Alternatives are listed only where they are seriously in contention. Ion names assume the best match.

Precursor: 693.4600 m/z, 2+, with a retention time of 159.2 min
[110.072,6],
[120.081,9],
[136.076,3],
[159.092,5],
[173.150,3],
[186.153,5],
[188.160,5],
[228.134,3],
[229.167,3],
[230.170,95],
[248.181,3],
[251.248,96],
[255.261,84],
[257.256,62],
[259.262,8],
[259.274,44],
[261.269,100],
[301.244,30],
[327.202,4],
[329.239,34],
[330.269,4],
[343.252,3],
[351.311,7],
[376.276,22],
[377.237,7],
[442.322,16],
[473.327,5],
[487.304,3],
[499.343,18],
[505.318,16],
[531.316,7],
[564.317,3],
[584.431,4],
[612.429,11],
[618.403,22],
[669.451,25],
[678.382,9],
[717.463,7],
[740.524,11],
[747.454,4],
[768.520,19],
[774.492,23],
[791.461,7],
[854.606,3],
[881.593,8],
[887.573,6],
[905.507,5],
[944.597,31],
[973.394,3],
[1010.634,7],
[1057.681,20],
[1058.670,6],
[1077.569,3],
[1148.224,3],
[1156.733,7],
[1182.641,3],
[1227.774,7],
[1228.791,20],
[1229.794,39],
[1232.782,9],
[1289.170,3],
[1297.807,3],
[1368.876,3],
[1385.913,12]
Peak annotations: 230.170 (intact tag), 329.239 (b(1)), 944.597 (y(7)), 301.244 (a(1)), 669.451 (b(5)), 774.492 (y(5)), 376.276 (y(1)), 618.403 (y(3)), 1057.681 (y(8)), 768.520 (b(6)), 499.343 (b(3)), 442.322 (b(2)), 505.318 (y(2)), 1385.913 (parent), 740.524 (a(6)), 612.429 (b(4)), 881.593 (b(7)), 1010.634 (b(8)), 717.463 (y(4)), 887.573 (y(6)), 584.431 (a(4)), 327.202 (internal GLGV), 228.134 (internal GLG), 487.304 (y(2)-H2O)
Potential peptides:
* [+229.1629]-VLGLGVLEK[+229.1629] (near certain, 99%)
Theoretical neutral mass: 1384.9059 Da
Precursor mass error: -0.3 ppm
Bonds covered: 8 of 8
From protein: Cadherin-like beta-sandwich-like domain-containing protein (MGAL_10B076900, A0A8B6DQ01)
Species: Mytilus galloprovincialis
Order not shown by the fragments: none

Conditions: Species: Mytilus galloprovincialis. Sample details: run type: fraction series; material: gills; mixed conditions: control, solvent control (acetone) and TDCPP 10 µg/L at 7 and 28 days; extract: high pH reversed-phase peptide fraction; fraction: fraction 7. The peptides result from digestion with trypsin. Source instrument: LTQ Orbitrap Elite.